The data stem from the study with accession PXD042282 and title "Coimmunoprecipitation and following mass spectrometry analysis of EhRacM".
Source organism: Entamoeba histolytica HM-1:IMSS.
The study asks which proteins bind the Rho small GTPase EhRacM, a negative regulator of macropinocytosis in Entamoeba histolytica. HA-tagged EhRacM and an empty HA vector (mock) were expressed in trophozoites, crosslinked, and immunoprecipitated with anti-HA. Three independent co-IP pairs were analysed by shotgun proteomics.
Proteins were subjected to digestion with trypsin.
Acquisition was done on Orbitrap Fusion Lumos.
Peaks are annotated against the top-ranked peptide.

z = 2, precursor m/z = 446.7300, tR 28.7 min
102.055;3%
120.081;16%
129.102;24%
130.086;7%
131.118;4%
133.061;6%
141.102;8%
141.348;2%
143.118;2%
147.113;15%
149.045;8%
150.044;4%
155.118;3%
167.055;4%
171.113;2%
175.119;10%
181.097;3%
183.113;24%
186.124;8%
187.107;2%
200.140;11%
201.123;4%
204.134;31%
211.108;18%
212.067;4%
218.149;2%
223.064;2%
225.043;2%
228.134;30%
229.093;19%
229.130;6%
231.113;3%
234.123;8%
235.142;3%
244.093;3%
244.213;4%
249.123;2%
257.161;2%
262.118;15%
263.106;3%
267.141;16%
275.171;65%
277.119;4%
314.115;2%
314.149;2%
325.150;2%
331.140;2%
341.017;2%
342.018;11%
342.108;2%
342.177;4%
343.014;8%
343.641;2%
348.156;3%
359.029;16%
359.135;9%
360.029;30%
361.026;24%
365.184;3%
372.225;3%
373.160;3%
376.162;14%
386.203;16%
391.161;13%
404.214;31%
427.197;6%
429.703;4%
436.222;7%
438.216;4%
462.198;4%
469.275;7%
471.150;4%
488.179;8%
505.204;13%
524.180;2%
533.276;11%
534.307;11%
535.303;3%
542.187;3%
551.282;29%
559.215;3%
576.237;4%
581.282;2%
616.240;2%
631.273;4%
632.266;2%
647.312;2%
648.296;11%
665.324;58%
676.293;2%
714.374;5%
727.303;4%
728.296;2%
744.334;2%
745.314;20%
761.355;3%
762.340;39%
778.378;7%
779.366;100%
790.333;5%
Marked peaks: 102.06 [immonium E]; 120.08 [immonium F]; 129.10 [y1-H2O]; 130.09 [y1-NH3]; 147.11 [y1]; 186.12 [y2-H2O]; 187.11 [y2-NH3]; 200.14 [a2]; 204.13 [y2]; 211.11 [b2-NH3]; 228.13 [b2]; 229.09 [NN internal]; 234.12 [NF-CO internal]; 249.12 [FE-CO internal]; 257.16 [y3-H2O]; 262.12 [NF internal]; 267.14 [y5-H2O²⁺]; 275.17 [y3]; 277.12 [FE internal]; 325.15 [b3-NH3]; 342.18 [b3]; 348.16 [FEA internal]; 376.16 [NNF internal]; 386.20 [y4-H2O]; 391.16 [NFE internal]; 404.21 [y4]; 438.22 [precursor-NH3²⁺]; 462.20 [NFEA internal]; 505.20 [NNFE internal]; 533.28 [y5-H2O]; 551.28 [y5]; 647.31 [y6-H2O]; 648.30 [y6-NH3]; 665.32 [y6]; 761.36 [y7-H2O]; 762.34 [y7-NH3]; 779.37 [y7]
Suggested sequence: INNFEAGK (99%)
Precursor error: +0.5 ppm
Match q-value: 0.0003
Protein's organism: Entamoeba histolytica
Observed mass: 891.445 Da